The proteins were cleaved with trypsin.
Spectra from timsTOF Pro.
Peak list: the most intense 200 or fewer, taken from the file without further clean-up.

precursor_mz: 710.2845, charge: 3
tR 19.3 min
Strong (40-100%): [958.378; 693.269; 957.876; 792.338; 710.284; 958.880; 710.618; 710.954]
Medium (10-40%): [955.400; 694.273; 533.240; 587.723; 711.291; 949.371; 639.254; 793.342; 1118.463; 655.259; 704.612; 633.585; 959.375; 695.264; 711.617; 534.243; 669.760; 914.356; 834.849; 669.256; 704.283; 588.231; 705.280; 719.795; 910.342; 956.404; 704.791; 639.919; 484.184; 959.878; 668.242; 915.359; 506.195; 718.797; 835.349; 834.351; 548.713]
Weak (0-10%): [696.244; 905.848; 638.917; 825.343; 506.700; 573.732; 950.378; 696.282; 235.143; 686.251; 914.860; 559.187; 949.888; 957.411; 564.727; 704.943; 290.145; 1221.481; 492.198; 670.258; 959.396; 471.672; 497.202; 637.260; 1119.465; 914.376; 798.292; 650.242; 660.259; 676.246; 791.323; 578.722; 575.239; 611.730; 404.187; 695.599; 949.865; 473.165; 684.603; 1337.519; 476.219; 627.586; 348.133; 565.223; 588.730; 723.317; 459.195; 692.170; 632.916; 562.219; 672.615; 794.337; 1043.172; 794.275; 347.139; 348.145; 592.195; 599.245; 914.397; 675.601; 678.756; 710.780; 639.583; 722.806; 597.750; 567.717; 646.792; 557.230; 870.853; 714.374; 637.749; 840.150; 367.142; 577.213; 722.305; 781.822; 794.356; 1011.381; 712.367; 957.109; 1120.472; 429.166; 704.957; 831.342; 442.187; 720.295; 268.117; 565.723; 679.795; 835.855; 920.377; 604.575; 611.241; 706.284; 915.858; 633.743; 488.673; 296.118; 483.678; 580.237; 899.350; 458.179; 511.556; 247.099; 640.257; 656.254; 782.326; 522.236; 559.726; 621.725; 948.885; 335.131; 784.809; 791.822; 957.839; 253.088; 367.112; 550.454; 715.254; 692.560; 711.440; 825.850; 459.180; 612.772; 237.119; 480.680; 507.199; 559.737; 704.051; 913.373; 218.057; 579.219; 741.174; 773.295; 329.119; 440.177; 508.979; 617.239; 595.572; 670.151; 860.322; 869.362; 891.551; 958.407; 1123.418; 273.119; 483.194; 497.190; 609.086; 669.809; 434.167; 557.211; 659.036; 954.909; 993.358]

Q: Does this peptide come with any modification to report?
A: Yep: carbamidomethylation on C4 and carbamidomethylation on C13.

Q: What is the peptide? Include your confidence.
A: {"DVSC[+57.0215]SHSHTYYVC[+57.0215]GWDR": "99%"}

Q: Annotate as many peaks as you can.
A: 290.145 = y2+, 476.219 = y3+, 533.240 = y4+, 693.269 = y5+, 347.139 = y5++, 792.338 = y6+, 955.400 = y7+, 1118.463 = y8+, 559.737 = y8++, 722.305 = y11++, 834.351 = y13++, 914.376 = y14++, 957.876 = y15++, 638.917 = y15+++, 686.251 = b6+, 773.295 = b7+, 910.342 = b8+, 1011.381 = b9+, 506.195 = b9++, 587.723 = b10++, 1337.519 = b11+, 669.256 = b11++, 718.797 = b12++, 273.119 = y2-NH3+, 459.195 = y3-NH3+, 676.246 = y5-NH3+, 781.822 = y12-H2O++, 825.343 = y13-H2O++, 905.848 = y14-NH3++, 948.885 = y15-H2O++, 949.371 = y15-NH3++, 668.242 = b6-H2O+, 993.358 = b9-H2O+, 497.202 = b9-H2O++, 578.722 = b10-H2O++, 660.259 = b11-H2O++, 704.283 = precursor-H2O+++, 710.284 = precursor+++, 218.057 = internal C[+57.0215]G, 434.167 = internal VSC[+57.0215]S, 506.700 = b9++ 13C, 507.199 = b9++ 13C2, 534.243 = y4+ 13C, 579.219 = b10-H2O++ 13C, 639.254 = y15+++ 13C, 639.583 = y15+++ 13C2, 669.760 = b11++ 13C, 670.258 = b11++ 13C2, 694.273 = y5+ 13C, 704.612 = precursor-H2O+++ 13C, 704.943 = precursor-H2O+++ 13C2, 705.280 = precursor-H2O+++ 13C3, 710.618 = precursor+++ 13C, 710.954 = precursor+++ 13C2, 711.291 = precursor+++ 13C3, 722.806 = y11++ 13C, 782.326 = y12-H2O++ 13C, 793.342 = y6+ 13C, 825.850 = y13-H2O++ 13C, 834.849 = y13++ 13C, 835.349 = y13++ 13C2, 835.855 = y13++ 13C3, 949.865 = y15-NH3++ 13C, 956.404 = y7+ 13C, 957.411 = y7+ 13C2, 958.378 = y15++ 13C, 958.880 = y15++ 13C2, 959.375 = y15++ 13C3, 1119.465 = y8+ 13C, 1120.472 = y8+ 13C2